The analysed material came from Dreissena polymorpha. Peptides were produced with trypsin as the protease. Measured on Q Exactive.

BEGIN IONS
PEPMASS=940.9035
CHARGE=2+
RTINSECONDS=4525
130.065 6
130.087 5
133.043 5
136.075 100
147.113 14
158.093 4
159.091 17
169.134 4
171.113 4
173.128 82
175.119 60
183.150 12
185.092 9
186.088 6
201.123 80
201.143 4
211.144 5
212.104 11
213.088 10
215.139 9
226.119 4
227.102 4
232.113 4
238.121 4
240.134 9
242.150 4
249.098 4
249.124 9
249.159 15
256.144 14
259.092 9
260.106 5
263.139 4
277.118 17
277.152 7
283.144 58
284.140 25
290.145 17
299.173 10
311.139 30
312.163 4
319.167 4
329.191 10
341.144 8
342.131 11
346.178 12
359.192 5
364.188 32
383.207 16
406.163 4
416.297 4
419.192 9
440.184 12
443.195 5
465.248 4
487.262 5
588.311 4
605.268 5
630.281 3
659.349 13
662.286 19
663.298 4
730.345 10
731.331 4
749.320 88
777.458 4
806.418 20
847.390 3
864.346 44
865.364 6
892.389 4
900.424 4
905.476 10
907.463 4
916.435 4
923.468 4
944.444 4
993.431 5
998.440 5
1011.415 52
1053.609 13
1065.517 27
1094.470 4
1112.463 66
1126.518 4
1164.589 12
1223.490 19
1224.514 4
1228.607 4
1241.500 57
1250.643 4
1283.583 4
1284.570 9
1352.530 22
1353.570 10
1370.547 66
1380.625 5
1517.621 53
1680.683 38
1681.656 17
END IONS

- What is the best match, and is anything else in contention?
  TVYFEETFDSGWEDR
ID confidence: 0.99

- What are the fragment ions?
  136.075 [imm Y], 749.320 [y6], 173.128 [a2], 201.123 [b2], 1370.547 [y11], 1112.463 [y9], 175.119 [y1], 283.144 [int. YF-CO], 1241.500 [y10], 1517.621 [y12], 1011.415 [y8], 864.346 [y7], 1680.683 [y13], 364.188 [b3], 311.139 [int. YF], 1352.530 [y11-H2O], 662.286 [y5], 1223.490 [y10-H2O], 290.145 [y2], 159.091 [imm W], 277.118 [int. FE], 346.178 [b3-H2O], 440.184 [int. YFE], 249.124 [int. TF], 259.092 [int. EE], 419.192 [y3], 605.268 [y4], 406.163 [int. FEE], 263.139 [int. VY], 158.093 [y1-NH3]

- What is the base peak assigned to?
  Ion imm Y is the peak at m/z 136.075: the immonium ion of tyrosine.